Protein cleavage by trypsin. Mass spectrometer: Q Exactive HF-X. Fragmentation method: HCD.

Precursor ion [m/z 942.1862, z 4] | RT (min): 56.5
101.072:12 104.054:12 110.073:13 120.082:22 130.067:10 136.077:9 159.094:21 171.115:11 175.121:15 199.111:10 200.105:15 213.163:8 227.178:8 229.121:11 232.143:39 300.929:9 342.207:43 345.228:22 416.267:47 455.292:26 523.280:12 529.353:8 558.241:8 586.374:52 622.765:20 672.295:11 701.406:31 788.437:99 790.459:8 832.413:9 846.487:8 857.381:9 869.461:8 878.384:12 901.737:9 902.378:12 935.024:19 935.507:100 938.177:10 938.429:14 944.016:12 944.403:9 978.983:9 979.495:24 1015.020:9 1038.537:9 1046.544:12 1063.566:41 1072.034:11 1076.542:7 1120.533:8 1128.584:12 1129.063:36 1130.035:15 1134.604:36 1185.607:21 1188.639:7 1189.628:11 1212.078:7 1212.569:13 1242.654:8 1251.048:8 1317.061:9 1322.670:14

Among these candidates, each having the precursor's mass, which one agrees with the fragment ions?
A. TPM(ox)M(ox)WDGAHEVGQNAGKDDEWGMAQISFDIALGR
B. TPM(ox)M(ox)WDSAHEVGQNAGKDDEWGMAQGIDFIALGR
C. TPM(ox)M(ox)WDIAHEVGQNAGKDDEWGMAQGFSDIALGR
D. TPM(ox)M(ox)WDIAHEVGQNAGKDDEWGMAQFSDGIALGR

Option D. Matched ions (b and y): 6 for A, 7 for B, 17 for C and 20 for D.

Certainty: 98%
What each peak is: 175.121 is y1, 232.143 is y2, 345.228 is y3, 416.267 is y4, 529.353 is y5, 586.374 is y6, 701.406 is y7, 788.437 is y8, 935.507 is y9, 1063.566 is y10, 1134.604 is y11, 1322.670 is y13, 1212.078 is y23 2+, 199.111 is b2, 558.241 is b9 2+, 622.765 is b10 2+, 672.295 is b11 2+, 857.381 is b15 2+, 1251.048 is b22 2+, 944.403 is b25 3+, 1046.544 is y10-NH3, 523.280 is y10-H2O 2+, 171.115 is a2, 200.105 is int AQ, 229.121 is int DI, 101.072 is Imm-Q, 104.054 is Imm-M, 110.073 is Imm-H, 120.082 is Imm-F, 159.094 is Imm-W, 1212.569 is y23 2+ 13C